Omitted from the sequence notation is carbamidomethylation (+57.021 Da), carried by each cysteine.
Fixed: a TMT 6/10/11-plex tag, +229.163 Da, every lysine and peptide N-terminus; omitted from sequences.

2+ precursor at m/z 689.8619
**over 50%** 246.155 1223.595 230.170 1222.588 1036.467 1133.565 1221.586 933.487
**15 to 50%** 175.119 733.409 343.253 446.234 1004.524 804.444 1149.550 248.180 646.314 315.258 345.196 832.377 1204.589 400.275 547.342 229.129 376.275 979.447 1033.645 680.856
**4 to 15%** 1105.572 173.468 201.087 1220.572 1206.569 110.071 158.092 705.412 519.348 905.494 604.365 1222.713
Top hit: LGFGEAEAEAR
Chance of being right: 0.99
Modifications: only the fixed ones
Molecular formula: C57[13C]4H96N15[15N]O20
Mass error: +0.1 ppm
Intensity explained: 67%
Backbone bonds with an ion: 10 of 10
From protein: Large ribosomal subunit protein uL29m (CTHT_0029680, G0S8F3)
Residues: 176-186
Measured neutral mass: 1377.709 Da
Fragment matches:
* 158.092 = y1-NH3
* 175.119 = y1
* 201.087 = internal EA
* 229.129 = y2-NH3
* 230.170 = intact tag
* 246.155 = y2
* 315.258 = a1
* 343.253 = b1
* 400.275 = b2
* 446.234 = y4
* 519.348 = a3
* 547.342 = b3
* 604.365 = b4
* 646.314 = y6
* 680.856 = parent-H2O 2+
* 705.412 = a5
* 733.409 = b5
* 804.444 = b6
* 832.377 = y8
* 905.494 = a7
* 933.487 = b7
* 979.447 = y9
* 1004.524 = b8
* 1036.467 = y10
* 1105.572 = a9
* 1133.565 = b9

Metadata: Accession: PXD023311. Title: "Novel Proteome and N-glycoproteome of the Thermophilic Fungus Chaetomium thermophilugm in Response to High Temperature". The biological material was derived from Thermochaetoides thermophila. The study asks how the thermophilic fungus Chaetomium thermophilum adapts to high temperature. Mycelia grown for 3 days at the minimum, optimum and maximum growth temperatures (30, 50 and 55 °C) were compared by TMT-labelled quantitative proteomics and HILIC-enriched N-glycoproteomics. Sample details: strain: CGMCC 3.17990; material: mycelium; medium: CCM medium; time: 3 days growth; temperature: 30, 50 and 55 °C mixed in one TMT set; fraction: 5. Proteins were cut into peptides with trypsin. The instrument was Q Exactive Plus, and the fragmentation method was HCD.